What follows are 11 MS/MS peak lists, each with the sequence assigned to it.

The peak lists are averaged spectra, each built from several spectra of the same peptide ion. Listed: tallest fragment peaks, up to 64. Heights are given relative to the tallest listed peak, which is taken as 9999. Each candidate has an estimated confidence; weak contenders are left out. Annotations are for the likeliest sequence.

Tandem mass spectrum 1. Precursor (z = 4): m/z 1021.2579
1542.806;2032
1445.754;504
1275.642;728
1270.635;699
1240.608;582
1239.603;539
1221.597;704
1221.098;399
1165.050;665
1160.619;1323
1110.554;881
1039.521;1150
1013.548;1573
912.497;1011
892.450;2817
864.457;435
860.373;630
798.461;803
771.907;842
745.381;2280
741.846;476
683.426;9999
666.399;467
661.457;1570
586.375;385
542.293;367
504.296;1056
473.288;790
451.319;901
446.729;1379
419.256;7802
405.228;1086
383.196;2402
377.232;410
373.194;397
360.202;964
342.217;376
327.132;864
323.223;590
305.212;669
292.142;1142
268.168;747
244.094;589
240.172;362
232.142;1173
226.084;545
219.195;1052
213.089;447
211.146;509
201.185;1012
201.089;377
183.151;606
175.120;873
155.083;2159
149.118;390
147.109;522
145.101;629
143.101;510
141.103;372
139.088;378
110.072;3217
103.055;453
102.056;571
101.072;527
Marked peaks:
683.426 y(6)
419.256 b(1)
110.072 Imm-H
892.450 b(5)
383.196 int PGLD
745.381 b(4)
155.083 int PG
1542.806 y(14)
1013.548 y(9)
1160.619 y(10)
232.142 y(2)
1039.521 b(6)
292.142 int HPG
405.228 int PGHI
504.296 int PGHIV
912.497 y(8)
360.202 y(3)
1110.554 b(7)
175.120 y(1)
327.132 int PDN
771.907 y(14)(2+)
798.461 y(7)
473.288 y(4)
268.168 int PGL
1275.642 y(11)
1221.597 b(8)-H2O
1270.635 b(20)(2+)
305.212 intact tag
183.151 int PL-CO
244.094 int EN
1240.608 b(8) isotope
102.056 Imm-E
226.084 int EN-H2O
1239.603 b(8)
101.072 Imm-Q
211.146 int PL
1445.754 y(13)
666.399 y(6)-NH3
213.089 int PD
864.457 a(5)
1221.098 b(19)(2+)
586.375 y(5)
201.089 int AE
342.217 y(6)(2+)
Assignment: (itraq8)-NPDNFFAENEQAAFHPGHIVPGLDFTNDPLLQGR 0.99
Modifications: an iTRAQ 8-plex tag on the N-terminus
Source protein: Catalase HPII (katE, P21179)

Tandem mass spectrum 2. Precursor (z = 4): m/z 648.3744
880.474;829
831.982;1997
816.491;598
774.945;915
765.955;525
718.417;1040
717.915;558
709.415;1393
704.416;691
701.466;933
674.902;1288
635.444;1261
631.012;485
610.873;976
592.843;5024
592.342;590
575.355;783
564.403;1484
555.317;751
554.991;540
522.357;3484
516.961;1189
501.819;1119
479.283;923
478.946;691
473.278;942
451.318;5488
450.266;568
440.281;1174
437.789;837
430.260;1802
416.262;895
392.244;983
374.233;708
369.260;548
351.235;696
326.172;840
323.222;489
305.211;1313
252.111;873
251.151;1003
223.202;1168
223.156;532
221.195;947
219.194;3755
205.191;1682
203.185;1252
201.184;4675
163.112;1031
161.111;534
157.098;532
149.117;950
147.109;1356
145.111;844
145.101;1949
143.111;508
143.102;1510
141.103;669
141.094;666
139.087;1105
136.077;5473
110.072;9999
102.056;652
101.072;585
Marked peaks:
110.072 Imm-H
451.318 y(1)
136.077 Imm-Y
522.357 y(2)
709.415 b(7)-H2O(2+)
305.211 intact tag
674.902 b(6)(2+)
635.444 y(3)
501.819 b(3)(2+)
718.417 b(7)(2+)
610.873 b(5)(2+)
479.283 b(7)(3+)
437.789 b(2)(2+)
575.355 b(4)(2+)
555.317 b(9)(3+)
374.233 y(4)-NH3(2+)
102.056 Imm-E
101.072 Imm-Q
450.266 b(6)(3+)
369.260 b(1)(2+)
765.955 b(8)-H2O(2+)
Assignment: (itraq8)-K(itraq8)HQFAQSLN(deam)YEIAK(itraq8) 0.99
Modifications: an iTRAQ 8-plex tag on the N-terminus, an iTRAQ 8-plex tag on K1, deamidation on N9 and an iTRAQ 8-plex tag on K14
Source protein: Phosphate acetyltransferase (pta, P0A9M8)

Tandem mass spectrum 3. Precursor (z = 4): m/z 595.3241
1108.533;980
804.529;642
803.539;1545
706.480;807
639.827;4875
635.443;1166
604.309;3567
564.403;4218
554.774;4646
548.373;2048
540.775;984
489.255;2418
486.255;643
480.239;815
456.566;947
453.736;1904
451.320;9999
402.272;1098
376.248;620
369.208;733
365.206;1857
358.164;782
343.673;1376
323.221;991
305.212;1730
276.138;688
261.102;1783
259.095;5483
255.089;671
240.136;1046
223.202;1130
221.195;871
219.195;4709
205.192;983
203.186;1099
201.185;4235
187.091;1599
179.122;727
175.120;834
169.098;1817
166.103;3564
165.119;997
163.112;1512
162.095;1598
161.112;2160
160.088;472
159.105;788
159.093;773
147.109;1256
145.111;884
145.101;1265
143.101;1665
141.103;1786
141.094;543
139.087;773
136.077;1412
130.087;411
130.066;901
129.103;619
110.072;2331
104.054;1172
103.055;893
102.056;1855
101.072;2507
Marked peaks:
451.320 y(1)
639.827 b(9)(2+)
554.774 b(7)(2+)
564.403 y(2)
604.309 b(8)(2+)
101.072 Imm-Q
489.255 b(6)(2+)
453.736 b(5)(2+)
305.212 intact tag
104.054 Imm-M
1108.533 b(7)
Assignment: (itraq8)-SRQDDAMVAFQNFIK(itraq8) 0.99
Modifications: an iTRAQ 8-plex tag on the N-terminus and an iTRAQ 8-plex tag on K15
Source protein: Cell division coordinator CpoB (cpoB, P45955)

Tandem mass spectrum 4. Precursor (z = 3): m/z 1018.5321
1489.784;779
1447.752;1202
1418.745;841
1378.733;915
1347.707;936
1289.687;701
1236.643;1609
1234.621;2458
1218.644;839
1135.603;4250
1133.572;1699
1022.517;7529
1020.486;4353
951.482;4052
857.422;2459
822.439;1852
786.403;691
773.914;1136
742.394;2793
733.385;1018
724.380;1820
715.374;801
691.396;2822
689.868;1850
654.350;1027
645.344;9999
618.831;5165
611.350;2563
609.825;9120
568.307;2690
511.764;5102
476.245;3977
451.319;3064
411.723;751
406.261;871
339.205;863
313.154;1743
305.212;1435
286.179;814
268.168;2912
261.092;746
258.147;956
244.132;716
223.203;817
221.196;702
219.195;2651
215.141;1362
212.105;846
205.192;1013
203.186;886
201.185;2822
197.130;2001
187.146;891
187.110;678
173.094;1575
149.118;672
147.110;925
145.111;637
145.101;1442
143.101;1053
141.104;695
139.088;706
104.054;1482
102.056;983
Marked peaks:
1022.517 b(7)
1020.486 y(5)
1135.603 b(8)
951.482 b(6)
451.319 y(1)
268.168 int ALT-H2O
691.396 b(4)
742.394 y(3)
611.350 y(2)
857.422 y(4)
1234.621 y(7)
822.439 b(5)
724.380 y(3)-H2O
1133.572 y(6)
1236.643 b(9)
104.054 Imm-M
305.212 intact tag
1447.752 b(12)-H2O
102.056 Imm-E
258.147 int ASV
1347.707 y(8)
1378.733 b(11)
406.261 b(1)
1418.745 y(9)
1218.644 b(9)-H2O
286.179 int ALT
1489.784 y(10)
244.132 int TAA
1289.687 b(10)-H2O
Assignment: (itraq8)-TGVEMEALTAASVAALTIYDMC(cam)K(itraq8) 0.99
Modifications: an iTRAQ 8-plex tag on the N-terminus, carbamidomethylation on C22 and an iTRAQ 8-plex tag on K23
Source protein: Cyclic pyranopterin monophosphate synthase (moaC, P0A738)

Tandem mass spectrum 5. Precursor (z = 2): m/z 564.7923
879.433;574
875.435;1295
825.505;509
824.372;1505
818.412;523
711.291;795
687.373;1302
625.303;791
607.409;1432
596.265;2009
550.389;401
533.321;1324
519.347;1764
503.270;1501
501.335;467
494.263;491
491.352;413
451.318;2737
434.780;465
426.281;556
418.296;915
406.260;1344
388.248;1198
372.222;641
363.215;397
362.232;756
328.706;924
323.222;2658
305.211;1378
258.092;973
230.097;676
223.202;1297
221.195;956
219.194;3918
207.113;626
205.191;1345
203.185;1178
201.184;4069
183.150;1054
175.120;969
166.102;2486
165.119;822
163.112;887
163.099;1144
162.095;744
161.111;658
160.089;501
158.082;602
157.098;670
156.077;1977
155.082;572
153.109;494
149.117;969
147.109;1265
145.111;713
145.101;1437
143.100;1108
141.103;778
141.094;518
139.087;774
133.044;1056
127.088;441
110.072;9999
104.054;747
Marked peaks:
596.265 y(5)
305.211 intact tag
533.321 b(2)
133.044 Imm-C(cam)
175.120 y(1)
418.296 b(1)
711.291 y(6)
Assignment: (itraq8)-LDFGGC(cam)R 0.90
Modifications: an iTRAQ 8-plex tag on the N-terminus and carbamidomethylation on C6
Source protein: ATP phosphoribosyltransferase (hisG, P60757)

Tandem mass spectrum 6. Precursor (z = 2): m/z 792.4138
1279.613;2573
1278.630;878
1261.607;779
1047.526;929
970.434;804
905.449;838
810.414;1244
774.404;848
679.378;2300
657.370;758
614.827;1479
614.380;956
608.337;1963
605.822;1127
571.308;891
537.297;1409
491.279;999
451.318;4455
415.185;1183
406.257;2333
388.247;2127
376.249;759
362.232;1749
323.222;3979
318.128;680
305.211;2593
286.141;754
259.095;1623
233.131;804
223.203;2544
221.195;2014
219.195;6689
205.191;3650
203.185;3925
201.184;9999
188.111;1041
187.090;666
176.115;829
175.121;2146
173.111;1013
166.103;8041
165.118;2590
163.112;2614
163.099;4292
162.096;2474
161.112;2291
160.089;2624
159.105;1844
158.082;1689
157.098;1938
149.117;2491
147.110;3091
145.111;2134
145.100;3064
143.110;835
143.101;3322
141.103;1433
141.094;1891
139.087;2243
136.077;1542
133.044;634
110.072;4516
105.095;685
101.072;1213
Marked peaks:
451.318 y(1)
305.211 intact tag
406.257 b(1)
679.378 b(4)
608.337 b(3)
136.077 Imm-Y
537.297 b(2)
810.414 b(5)
614.380 y(2)
1047.526 y(6)
774.404 y(3)
905.449 y(4)
133.044 Imm-C(cam)
Assignment: (itraq8)-TMAAMC(cam)YK(itraq8) 0.90
Modifications: an iTRAQ 8-plex tag on the N-terminus, carbamidomethylation on C6 and an iTRAQ 8-plex tag on K8
Source protein: Citrate synthase (gltA, P0ABH7)

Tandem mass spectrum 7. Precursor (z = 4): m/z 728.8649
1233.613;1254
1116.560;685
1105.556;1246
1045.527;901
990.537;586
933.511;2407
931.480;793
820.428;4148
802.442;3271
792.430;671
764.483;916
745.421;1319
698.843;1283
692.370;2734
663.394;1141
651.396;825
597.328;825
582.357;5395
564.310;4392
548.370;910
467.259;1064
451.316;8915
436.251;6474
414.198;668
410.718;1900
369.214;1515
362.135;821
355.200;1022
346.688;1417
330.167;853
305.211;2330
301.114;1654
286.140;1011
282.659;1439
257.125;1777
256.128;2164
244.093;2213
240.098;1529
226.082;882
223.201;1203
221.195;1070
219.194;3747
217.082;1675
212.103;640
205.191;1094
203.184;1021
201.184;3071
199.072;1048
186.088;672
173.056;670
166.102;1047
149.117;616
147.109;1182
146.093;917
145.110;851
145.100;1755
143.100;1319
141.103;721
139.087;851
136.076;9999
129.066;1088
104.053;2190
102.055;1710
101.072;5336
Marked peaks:
136.076 Imm-Y
451.316 y(1)
436.251 b(1)
582.357 y(2)
101.072 Imm-Q
564.310 b(2)
820.428 b(4)
802.442 y(4)
692.370 b(3)
933.511 b(5)
305.211 intact tag
244.093 int DQ
104.053 Imm-M
257.125 int QQ
102.055 Imm-E
217.082 int SE
301.114 int GDQ
745.421 y(3)
1233.613 b(8)
1105.556 b(7)
199.072 int SE-H2O
286.140 int LGD
1045.527 y(6)
330.167 int SEL
931.480 y(5)
1116.560 y(7)
186.088 int AN
792.430 a(4)
173.056 int GD
414.198 int QLGD
990.537 b(6)
Assignment: (itraq8)-MQQQLGDQYSELAANEGYMK(itraq8) 0.99
Modifications: an iTRAQ 8-plex tag on the N-terminus and an iTRAQ 8-plex tag on K20
Source protein: Periplasmic chaperone PpiD (ppiD, P0ADY1)

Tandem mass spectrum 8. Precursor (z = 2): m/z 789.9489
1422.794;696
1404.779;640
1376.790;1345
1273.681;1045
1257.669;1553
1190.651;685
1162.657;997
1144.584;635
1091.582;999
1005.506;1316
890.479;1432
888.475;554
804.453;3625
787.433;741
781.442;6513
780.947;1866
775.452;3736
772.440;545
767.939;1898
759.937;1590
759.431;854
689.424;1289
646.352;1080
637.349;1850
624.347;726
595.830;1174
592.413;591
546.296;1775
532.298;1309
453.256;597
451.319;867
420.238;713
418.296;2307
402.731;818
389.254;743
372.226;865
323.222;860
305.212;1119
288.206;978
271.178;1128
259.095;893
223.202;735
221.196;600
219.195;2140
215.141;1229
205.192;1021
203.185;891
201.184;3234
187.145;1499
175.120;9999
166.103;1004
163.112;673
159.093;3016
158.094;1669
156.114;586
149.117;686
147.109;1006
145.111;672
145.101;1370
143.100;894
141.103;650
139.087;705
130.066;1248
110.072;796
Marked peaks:
175.120 y(1)
781.442 p-NH3(2+)
775.452 y(6)
804.453 b(4)
159.093 Imm-W
418.296 b(1)
780.947 p-H2O(2+)
637.349 b(8)-H2O(2+)
546.296 b(6)(2+)
158.094 y(1)-NH3
187.145 int TL-CO
890.479 y(7)
1376.790 a(9)
1005.506 y(8)
689.424 b(3)
215.141 int TL
595.830 b(7)(2+)
271.178 y(2)-NH3
305.212 intact tag
646.352 b(8)(2+)
1273.681 b(8)-H2O
1091.582 b(6)
1162.657 a(7)
288.206 y(2)
372.226 y(3)-NH3
389.254 y(3)
787.433 b(4)-NH3
1190.651 b(7)
1404.779 b(9)
1144.584 y(9)-NH3
453.256 b(5)(2+)
888.475 b(5)-NH3
Assignment: (itraq8)-LRDDTWVTLR 0.99
Modifications: an iTRAQ 8-plex tag on the N-terminus
Source protein: Protein YgiW (ygiW, P0ADU5)

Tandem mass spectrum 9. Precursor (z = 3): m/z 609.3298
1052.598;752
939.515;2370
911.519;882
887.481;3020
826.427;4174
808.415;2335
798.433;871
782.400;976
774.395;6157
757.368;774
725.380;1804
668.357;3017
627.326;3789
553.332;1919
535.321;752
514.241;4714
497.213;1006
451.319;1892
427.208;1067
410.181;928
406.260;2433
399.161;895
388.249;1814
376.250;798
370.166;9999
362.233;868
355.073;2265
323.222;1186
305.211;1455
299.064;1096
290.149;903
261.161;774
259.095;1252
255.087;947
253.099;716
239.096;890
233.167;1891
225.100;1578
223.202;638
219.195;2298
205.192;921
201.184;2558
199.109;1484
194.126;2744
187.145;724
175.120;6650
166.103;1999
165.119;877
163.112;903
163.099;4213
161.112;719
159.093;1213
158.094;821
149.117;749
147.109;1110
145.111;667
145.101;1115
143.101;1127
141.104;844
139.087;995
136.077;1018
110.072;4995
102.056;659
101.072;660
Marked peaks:
175.120 y(1)
774.395 y(6)
110.072 Imm-H
514.241 y(4)
826.427 b(5)
627.326 y(5)
887.481 y(7)
668.357 b(3)
406.260 b(1)
939.515 b(6)
808.415 b(5)-H2O
553.332 b(2)
233.167 int IF-CO
725.380 b(4)
225.100 int SH
305.211 intact tag
427.208 y(3)
497.213 y(4)-NH3
410.181 y(3)-NH3
290.149 y(2)
911.519 a(6)
798.433 a(5)
158.094 y(1)-NH3
261.161 int IF
757.368 y(6)-NH3
1052.598 b(7)
535.321 b(2)-H2O
253.099 int HD
Assignment: (itraq8)-TFN(deam)GTIIFISHDR 0.99
Modifications: an iTRAQ 8-plex tag on the N-terminus and deamidation on N3
Source protein: ATP-binding protein Uup (uup, P43672)

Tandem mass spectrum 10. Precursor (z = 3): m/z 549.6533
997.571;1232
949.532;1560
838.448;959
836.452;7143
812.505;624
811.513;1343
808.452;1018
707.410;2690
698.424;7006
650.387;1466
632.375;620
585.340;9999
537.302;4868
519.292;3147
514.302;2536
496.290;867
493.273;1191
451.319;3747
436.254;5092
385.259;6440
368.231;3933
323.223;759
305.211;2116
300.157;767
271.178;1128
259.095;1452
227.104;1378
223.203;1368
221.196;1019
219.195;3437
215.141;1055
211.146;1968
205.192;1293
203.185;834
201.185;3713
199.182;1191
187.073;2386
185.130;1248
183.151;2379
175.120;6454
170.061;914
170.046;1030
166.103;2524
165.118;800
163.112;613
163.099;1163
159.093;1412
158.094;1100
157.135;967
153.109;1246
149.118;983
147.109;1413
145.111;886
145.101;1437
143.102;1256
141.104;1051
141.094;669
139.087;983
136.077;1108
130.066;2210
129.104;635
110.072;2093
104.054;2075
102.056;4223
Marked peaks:
585.340 y(5)
836.452 b(5)
698.424 y(6)
175.120 y(1)
385.259 y(3)
436.254 b(1)
537.302 b(2)
102.056 Imm-E
368.231 y(3)-NH3
519.292 b(2)-H2O
707.410 b(4)
514.302 y(4)
187.073 int GE
183.151 int PL-CO
305.211 intact tag
104.054 Imm-M
211.146 int PL
949.532 b(6)
650.387 b(3)
227.104 int EP
811.513 y(7)
185.130 int IA
997.571 y(9)
271.178 y(2)-NH3
158.094 y(1)-NH3
215.141 int TI
808.452 a(5)
157.135 int IA-CO
496.290 y(4)-H2O
300.157 int IGE
812.505 y(7) isotope
632.375 b(3)-H2O
Assignment: (itraq8)-MTIGEIIAEPLR 0.99
Modifications: an iTRAQ 8-plex tag on the N-terminus
Source protein: Oligopeptide transport ATP-binding protein OppF (oppF, P77737)

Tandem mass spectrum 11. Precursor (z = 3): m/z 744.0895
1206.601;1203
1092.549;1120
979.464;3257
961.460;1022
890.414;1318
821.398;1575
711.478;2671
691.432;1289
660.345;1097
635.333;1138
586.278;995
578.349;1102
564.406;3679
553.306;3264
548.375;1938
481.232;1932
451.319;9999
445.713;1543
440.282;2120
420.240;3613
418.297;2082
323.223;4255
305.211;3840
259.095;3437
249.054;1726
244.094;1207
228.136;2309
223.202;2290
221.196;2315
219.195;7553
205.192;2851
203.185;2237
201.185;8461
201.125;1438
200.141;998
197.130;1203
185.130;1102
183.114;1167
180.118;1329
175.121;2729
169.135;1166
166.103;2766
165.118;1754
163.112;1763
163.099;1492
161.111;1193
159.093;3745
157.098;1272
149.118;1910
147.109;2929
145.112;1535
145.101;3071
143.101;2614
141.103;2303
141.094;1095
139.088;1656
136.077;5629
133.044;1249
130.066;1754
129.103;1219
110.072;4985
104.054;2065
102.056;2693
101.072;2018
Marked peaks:
451.319 y(1)
305.211 intact tag
564.406 y(2)
420.240 b(1)
979.464 b(7)
102.056 Imm-E
711.478 y(3)
101.072 Imm-Q
821.398 b(5)
890.414 b(6)-H2O
1206.601 b(9)
635.333 b(3)
1092.549 b(8)
961.460 b(7)-H2O
Assignment: (itraq8)-N(deam)SQGESALNLSLFLK(itraq8) 0.99
Modifications: an iTRAQ 8-plex tag on the N-terminus, deamidation on N1 and an iTRAQ 8-plex tag on K15
Source protein: Protein YdgA (ydgA, P77804)

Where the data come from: Derived from Escherichia coli. Fragmentation type: HCD.